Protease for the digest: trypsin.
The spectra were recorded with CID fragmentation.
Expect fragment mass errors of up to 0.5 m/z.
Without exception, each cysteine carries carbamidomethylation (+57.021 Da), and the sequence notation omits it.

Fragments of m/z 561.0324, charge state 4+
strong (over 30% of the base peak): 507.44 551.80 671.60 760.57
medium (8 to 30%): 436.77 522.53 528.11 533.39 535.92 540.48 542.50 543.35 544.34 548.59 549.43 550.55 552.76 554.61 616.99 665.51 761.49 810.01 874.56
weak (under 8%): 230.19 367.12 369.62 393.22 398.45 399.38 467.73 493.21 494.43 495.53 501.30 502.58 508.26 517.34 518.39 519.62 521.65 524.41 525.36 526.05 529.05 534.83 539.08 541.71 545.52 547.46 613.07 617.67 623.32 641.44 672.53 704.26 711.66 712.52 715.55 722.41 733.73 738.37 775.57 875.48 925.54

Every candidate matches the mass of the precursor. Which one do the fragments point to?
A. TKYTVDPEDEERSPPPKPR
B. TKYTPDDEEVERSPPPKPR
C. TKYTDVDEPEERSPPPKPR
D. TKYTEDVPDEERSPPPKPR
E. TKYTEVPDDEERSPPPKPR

E

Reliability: 0.99
Fragment annotation: 436.77 (y11+++) | 760.57 (y13++ +PD) | 507.44 (y13+++) | 810.01 (y14++ +V) | 540.48 (y14+++) | 874.56 (y15++ +E) | 616.99 (y16+++ +T) | 671.60 (y17+++ +Y) | 230.19 (b2 +TK) | 393.22 (b3 +Y) | 623.32 (b5 +TE) | 722.41 (b6 +V) | 525.36 (b9++ +PDD)